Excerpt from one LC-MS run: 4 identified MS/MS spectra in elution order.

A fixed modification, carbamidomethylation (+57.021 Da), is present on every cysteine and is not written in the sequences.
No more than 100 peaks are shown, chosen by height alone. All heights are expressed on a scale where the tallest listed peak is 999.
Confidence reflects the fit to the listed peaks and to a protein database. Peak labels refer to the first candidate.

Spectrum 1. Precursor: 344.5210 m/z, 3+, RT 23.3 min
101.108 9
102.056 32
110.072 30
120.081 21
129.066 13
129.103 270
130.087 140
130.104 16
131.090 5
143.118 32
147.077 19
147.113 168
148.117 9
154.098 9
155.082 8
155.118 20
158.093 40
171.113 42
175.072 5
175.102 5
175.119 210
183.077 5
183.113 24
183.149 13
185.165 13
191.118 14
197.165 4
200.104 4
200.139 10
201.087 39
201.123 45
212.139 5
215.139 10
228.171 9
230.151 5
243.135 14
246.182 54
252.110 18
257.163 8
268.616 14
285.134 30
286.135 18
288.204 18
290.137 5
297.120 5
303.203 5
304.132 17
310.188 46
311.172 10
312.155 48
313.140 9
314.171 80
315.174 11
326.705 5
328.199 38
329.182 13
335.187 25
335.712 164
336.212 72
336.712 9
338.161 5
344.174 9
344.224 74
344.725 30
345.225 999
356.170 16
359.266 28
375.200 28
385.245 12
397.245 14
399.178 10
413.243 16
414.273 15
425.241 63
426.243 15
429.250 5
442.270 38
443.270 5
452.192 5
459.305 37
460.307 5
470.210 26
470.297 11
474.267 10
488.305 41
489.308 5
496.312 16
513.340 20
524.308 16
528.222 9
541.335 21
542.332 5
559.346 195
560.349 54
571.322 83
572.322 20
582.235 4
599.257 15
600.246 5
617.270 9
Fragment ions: 175.119 = y1, 288.204 = y2, 474.267 = y4, 571.322 = y5, 429.250 = y8^2+, 175.072 = b2, 158.093 = y1-NH3, 147.077 = a2, 101.108 = imm(K), 102.056 = imm(E), 572.322 = y5 M+1
Proposed sequence: SSGTKPGEIR
ID confidence: strong

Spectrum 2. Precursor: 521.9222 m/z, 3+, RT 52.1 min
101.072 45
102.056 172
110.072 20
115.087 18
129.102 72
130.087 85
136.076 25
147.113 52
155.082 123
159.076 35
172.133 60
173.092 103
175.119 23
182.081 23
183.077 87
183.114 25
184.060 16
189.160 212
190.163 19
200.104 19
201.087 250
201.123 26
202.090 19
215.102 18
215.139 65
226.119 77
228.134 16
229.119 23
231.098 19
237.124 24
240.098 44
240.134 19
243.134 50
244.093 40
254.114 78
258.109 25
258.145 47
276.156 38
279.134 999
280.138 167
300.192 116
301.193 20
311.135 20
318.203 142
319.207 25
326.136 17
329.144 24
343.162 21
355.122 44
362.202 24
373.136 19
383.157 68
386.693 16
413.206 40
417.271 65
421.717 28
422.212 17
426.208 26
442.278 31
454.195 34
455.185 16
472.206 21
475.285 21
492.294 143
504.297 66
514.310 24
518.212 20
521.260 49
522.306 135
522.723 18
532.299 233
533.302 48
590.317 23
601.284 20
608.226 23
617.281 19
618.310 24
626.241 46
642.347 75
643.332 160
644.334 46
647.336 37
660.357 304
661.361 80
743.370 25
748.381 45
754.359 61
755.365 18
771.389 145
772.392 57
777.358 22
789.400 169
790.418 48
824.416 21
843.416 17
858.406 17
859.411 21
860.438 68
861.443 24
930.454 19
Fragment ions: 147.113 = y1, 362.202 = y3, 475.285 = y4, 590.317 = y5, 647.336 = y6, 748.381 = y7, 159.076 = b2, 518.212 = b5, 617.281 = b6, 129.102 = y1-H2O, 130.087 = y1-NH3, 258.145 = y2-NH3, 173.092 = y3-NH3^2+, 859.411 = y8-NH3, 930.454 = y9-NH3, 101.072 = imm(Q), 102.056 = imm(E)
Proposed sequence: TGETEVAQTGDISQK
ID confidence: strong

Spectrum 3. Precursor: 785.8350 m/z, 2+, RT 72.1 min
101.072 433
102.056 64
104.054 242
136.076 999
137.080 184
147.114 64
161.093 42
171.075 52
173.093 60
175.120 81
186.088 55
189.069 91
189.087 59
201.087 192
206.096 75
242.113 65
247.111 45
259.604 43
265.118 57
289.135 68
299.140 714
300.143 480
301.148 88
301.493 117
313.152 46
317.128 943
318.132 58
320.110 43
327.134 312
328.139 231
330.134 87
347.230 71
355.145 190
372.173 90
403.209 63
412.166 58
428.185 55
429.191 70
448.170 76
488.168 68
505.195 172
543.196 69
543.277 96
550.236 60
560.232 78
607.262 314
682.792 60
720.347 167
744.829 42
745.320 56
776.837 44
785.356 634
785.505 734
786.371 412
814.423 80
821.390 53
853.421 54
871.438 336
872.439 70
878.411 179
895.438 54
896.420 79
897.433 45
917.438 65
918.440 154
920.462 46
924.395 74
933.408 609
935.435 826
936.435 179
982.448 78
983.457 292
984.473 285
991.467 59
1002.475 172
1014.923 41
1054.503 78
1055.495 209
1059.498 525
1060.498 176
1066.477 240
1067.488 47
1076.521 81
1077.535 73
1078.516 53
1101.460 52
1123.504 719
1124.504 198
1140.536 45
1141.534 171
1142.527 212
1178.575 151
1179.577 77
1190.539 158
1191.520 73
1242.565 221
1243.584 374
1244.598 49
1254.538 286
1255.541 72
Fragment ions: 175.120 = y1, 403.209 = y3, 550.236 = y4, 607.262 = y5, 720.347 = y6, 821.390 = y7, 878.411 = y8, 935.435 = y9, 1066.477 = y10, 1123.504 = y11, 1254.538 = y12, 189.069 = b2, 317.128 = b3, 448.170 = b4, 505.195 = b5, 871.438 = y9-CH4SO, 917.438 = y9-H2O, 1002.475 = y10-CH4SO, 1059.498 = y11-CH4SO, 1190.539 = y12-CH4SO, 682.792 = y13-H2O^2+, 488.168 = b5-NH3, 289.135 = a3, 776.837 = parent-H2O^2+, 320.110 = MGM internal, 101.072 = imm(Q), 104.054 = imm(M), 318.132 = b3 M+1, 872.439 = y9-CH4SO M+1, 936.435 = y9 M+1, 1060.498 = y11-CH4SO M+1, 1067.488 = y10 M+1, 1124.504 = y11 M+1, 1255.541 = y12 M+1
Proposed sequence: MGQMGMGGTIGM[Oxidation]NNR
ID confidence: very strong

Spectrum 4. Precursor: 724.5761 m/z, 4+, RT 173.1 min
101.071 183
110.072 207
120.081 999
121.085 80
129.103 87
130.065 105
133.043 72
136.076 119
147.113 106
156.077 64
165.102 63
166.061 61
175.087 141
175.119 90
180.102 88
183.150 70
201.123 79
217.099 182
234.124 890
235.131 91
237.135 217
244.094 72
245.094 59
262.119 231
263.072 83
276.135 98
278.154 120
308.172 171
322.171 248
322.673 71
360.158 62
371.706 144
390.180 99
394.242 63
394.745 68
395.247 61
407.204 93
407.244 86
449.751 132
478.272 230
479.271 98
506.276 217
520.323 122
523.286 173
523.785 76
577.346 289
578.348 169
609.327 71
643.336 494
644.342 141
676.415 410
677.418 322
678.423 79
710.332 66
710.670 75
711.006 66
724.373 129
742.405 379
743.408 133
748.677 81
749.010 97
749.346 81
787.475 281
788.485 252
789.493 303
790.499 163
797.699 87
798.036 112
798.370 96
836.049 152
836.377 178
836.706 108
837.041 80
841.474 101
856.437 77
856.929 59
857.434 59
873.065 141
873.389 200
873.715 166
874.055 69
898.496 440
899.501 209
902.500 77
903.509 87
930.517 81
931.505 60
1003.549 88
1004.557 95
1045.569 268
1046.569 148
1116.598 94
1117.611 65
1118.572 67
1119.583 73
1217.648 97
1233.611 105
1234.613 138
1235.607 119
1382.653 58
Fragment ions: 175.119 = y1, 407.204 = y3, 506.276 = y4, 643.336 = y5, 322.171 = y5^2+, 742.405 = y6, 371.706 = y6^2+, 841.474 = y7, 898.496 = y8, 449.751 = y8^2+, 1045.569 = y9, 523.286 = y9^2+, 1116.598 = y10, 1217.648 = y11, 609.327 = y11^2+, 856.437 = y15^2+, 710.332 = y18^3+, 748.677 = y19^3+, 797.699 = y20^3+, 836.049 = y21^3+, 262.119 = b2, 390.180 = b3, 245.094 = b2-NH3, 234.124 = a2, 201.123 = VT internal, 237.135 = VH internal, 244.094 = QD internal, 276.135 = FQ internal, 101.071 = imm(Q), 110.072 = imm(H), 120.081 = imm(F), 133.043 = imm(C(cam)), 121.085 = imm(F) M+1, 322.673 = y5^2+ M+1, 523.785 = y9^2+ M+1, 644.342 = y5 M+1, 710.670 = y18^3+ M+1, 711.006 = y18^3+ M+2, 743.408 = y6 M+1, 749.010 = y19^3+ M+1, 749.346 = y19^3+ M+2, 798.036 = y20^3+ M+1, 798.370 = y20^3+ M+2, 836.377 = y21^3+ M+1, 836.706 = y21^3+ M+2, 837.041 = y21^3+ M+3, 899.501 = y8 M+1, 1046.569 = y9 M+1, 1117.611 = y10 M+1
Proposed sequence: NFQDFDCQEHDIETAFGVVHVTMR
ID confidence: very strong

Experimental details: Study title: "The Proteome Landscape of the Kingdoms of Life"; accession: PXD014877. For digestion, trypsin was used. Fragmentation was carried out by HCD, with Q Exactive as the instrument.